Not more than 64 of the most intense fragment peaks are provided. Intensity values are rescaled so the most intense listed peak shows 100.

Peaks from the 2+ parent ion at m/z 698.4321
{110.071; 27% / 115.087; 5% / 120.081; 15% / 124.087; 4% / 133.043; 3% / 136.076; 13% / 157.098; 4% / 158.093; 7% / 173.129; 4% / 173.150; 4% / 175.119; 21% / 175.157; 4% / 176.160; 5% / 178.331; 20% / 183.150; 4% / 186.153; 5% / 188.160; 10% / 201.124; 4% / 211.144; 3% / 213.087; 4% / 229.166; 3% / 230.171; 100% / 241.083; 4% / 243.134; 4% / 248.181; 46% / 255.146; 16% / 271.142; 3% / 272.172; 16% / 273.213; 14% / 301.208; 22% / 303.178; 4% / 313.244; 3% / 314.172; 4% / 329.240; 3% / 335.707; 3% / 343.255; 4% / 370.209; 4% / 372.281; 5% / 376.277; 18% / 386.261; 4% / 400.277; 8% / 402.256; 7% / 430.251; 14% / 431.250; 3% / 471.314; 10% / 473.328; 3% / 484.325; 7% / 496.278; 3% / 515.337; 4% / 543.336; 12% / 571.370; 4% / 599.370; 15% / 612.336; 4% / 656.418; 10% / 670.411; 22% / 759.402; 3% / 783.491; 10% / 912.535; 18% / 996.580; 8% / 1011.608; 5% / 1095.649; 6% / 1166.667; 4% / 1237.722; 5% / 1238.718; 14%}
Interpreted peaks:
y1 +R 175.119
y2 +P 272.172
y4 +VI 484.325
y9 996.580
y10 +V 1095.649
b1 +(+229.16)-A 301.208
b2 +V 400.277
b3 +A 471.314
b4 +Q 599.370
b5 +A 670.411
b6 +L 783.491
b7 +E 912.535
b8 +V 1011.608
y1-NH3 158.093
y2-NH3 255.146
a1 273.213
a2 372.281
internal AQA 271.142
internal ALE 314.172
internal VAQA 370.209
whole tag 230.171
Best candidate: (+229.16)-AVAQALEVIPR
Confidence in the match: almost certain
Modifications: a TMT 6/10/11-plex tag on the N-terminus | Monoisotopic mass: 1394.8448 Da | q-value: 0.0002 | Source protein: T-complex protein 1 subunit gamma (CCT3, P49368) | Residues: 439-449 | Neutral mass: 1394.850 Da | Residues the ladder does not order: none

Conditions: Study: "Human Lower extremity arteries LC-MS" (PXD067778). In terms of species, the sample is from Homo sapiens. Sample details: material: lower extremity artery. Protein cleavage by trypsin. Recorded with HCD fragmentation (instrument: TripleTOF 5600).